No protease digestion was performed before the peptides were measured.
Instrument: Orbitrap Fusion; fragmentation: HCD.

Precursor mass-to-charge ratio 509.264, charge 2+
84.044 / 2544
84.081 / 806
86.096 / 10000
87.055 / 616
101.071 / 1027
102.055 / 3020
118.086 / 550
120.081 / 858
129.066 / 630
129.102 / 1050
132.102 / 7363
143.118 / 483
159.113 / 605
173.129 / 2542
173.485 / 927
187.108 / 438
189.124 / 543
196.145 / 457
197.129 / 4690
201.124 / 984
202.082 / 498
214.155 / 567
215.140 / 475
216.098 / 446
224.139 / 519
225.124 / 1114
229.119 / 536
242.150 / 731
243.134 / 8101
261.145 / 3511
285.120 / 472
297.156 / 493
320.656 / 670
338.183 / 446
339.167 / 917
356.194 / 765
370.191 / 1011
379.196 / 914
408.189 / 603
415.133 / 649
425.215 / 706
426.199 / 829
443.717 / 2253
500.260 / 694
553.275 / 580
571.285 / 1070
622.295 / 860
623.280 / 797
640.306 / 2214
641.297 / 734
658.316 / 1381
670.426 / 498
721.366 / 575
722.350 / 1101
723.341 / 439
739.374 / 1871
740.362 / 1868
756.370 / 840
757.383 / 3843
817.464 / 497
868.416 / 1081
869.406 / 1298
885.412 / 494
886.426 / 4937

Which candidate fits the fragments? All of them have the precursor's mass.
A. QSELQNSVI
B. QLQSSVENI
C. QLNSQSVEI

The answer is C, QLNSQSVEI.

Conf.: secure, 99%
Peaks accounted for: 132.102 (y1); 261.145 (y2); 242.150 (b2); 356.194 (b3); 571.285 (b5); 658.316 (b6); 757.383 (b7); 886.426 (b8); 243.134 (y2-H2O); 224.139 (b2-H2O); 225.124 (b2-NH3); 338.183 (b3-H2O); 339.167 (b3-NH3); 425.215 (b4-H2O); 426.199 (b4-NH3); 553.275 (b5-H2O); 640.306 (b6-H2O); 739.374 (b7-H2O); 740.362 (b7-NH3); 868.416 (b8-H2O); 869.406 (b8-NH3); 101.071 (a1); 214.155 (a2); 500.260 (prec-H2O++); 159.113 (int. SV-CO); 187.108 (int. SV); 201.124 (int. VE-CO); 202.082 (int. NS); 216.098 (int. SQ); 229.119 (int. VE); 84.044 (Imm-E-H2O); 86.096 (Imm-L/I); 87.055 (Imm-N); 102.055 (Imm-E)